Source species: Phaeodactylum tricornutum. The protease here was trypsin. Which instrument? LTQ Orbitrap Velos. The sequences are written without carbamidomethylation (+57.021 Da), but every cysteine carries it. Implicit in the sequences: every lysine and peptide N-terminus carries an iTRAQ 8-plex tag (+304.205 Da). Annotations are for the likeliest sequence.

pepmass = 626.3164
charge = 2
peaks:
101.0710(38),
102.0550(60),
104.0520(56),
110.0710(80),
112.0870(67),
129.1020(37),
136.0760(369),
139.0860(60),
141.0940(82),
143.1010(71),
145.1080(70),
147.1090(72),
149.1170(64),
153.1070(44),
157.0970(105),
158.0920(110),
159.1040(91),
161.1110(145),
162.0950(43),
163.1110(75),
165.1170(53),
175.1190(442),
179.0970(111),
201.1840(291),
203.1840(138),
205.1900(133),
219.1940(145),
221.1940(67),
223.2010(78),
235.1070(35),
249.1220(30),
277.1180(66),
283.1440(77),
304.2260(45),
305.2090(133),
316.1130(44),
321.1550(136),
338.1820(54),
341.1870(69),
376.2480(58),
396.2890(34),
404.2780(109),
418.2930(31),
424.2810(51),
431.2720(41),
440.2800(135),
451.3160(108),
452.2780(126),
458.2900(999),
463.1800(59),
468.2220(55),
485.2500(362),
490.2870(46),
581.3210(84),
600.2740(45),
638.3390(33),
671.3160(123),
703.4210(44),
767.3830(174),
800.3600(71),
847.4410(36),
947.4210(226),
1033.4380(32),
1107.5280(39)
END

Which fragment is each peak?
y1: 175.1190
y2: 338.1820
y3: 485.2500
y4: 600.2740
y5: 671.3160
y6: 800.3600
b1: 452.2780
b2: 581.3210
b4: 767.3830
y1-NH3: 158.0920
y2-NH3: 321.1550
y3-NH3: 468.2220
a1: 424.2810
internal EAD: 316.1130
internal EADF: 463.1800
immonium E: 102.0550
immonium R-NH3: 112.0870
immonium Y: 136.0760

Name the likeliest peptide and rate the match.
FEADFYR
Estimated confidence: near certain, 99%

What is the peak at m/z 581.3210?
m/z 581.3210 represents b2, namely the first 2 residues (FE), charge 1+.

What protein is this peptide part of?
AB hydrolase-1 domain-containing protein (PHATRDRAFT_48227, B7G6F1), residues 386 to 392.

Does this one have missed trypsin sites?
No missed sites.

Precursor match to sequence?
The m/z should be 626.3192 in theory, so the error is -4.5 ppm.